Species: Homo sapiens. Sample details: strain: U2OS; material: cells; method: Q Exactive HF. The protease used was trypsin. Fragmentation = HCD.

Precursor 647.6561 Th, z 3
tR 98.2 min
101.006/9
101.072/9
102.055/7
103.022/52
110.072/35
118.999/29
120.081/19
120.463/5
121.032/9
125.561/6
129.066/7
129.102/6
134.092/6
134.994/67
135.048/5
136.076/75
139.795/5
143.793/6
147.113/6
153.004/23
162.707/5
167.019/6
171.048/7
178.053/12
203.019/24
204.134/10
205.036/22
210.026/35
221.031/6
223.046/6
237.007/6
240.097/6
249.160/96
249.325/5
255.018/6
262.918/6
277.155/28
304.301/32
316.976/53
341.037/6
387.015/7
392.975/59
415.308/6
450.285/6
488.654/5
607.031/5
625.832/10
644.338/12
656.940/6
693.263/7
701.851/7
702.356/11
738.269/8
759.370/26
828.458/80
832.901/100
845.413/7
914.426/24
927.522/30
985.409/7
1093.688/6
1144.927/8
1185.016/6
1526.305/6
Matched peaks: 102.055 (Imm-E) | 120.081 (Imm-F) | 129.102 (y_1-H2O) | 136.076 (Imm-Y) | 147.113 (y_1) | 204.134 (y_2) | 249.160 (a_2) | 277.155 (b_2) | 644.338 (y_11 2+) | 701.851 (y_12 2+) | 702.356 (y_12 2+ iso1) | 759.370 (y_13 2+) | 828.458 (y_7) | 832.901 (y_14 2+) | 914.426 (y_15 2+) | 927.522 (y_8)
Peptide call: LYFDDTC(+57.02)VVPERLEGK
Conf.: 0.99
Other contenders: n/a
Modifications: carbamidomethylation on C7
Calculated monoisotopic mass: 1939.9350 Da